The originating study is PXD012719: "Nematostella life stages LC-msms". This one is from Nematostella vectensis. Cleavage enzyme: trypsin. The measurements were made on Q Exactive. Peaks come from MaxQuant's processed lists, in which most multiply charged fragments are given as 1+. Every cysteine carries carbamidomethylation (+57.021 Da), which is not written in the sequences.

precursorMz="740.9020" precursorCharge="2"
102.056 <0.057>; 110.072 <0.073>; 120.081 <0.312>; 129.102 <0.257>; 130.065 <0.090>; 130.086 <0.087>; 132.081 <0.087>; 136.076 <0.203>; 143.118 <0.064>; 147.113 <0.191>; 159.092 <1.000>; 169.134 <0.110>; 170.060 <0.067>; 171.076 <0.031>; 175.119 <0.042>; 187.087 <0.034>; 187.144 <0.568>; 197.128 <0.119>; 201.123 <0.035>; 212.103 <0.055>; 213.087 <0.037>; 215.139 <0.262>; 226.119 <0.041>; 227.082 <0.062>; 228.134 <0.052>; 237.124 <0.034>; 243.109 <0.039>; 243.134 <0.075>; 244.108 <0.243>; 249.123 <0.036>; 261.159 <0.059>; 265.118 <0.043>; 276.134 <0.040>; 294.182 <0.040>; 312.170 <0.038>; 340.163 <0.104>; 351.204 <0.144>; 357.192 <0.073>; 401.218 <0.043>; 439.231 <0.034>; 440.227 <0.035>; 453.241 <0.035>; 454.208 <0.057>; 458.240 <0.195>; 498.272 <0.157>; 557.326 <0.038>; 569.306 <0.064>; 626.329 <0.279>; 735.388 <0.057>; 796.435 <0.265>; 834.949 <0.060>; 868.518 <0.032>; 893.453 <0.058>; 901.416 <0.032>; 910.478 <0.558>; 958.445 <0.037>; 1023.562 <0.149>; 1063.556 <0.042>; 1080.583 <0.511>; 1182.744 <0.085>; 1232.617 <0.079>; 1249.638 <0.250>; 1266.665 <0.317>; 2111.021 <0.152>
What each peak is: {"147.113": "y1", "294.182": "y2", "351.204": "y3", "498.272": "y4", "569.306": "y5", "626.329": "y6", "796.435": "y8", "910.478": "y9", "1023.562": "y10", "1080.583": "y11", "1266.665": "y12", "215.139": "b2", "401.218": "b3", "458.240": "b4", "129.102": "y1-H2O", "130.086": "y1-NH3", "893.453": "y9-NH3", "1063.556": "y11-NH3", "1249.638": "y12-NH3", "197.128": "b2-H2O", "440.227": "b4-H2O", "187.144": "a2", "228.134": "int IN", "244.108": "int WG", "276.134": "int GAF", "357.192": "int LWG", "120.081": "imm(F)", "159.092": "imm(W)"}
ID: TLWGINGLGAFGFK
Match confidence: 0.99
Other possibilities: none
Backbone bonds with an ion: 11 of 13
Taxon: Nematostella vectensis
Stretches of unproven order: T1-L2, G7-L8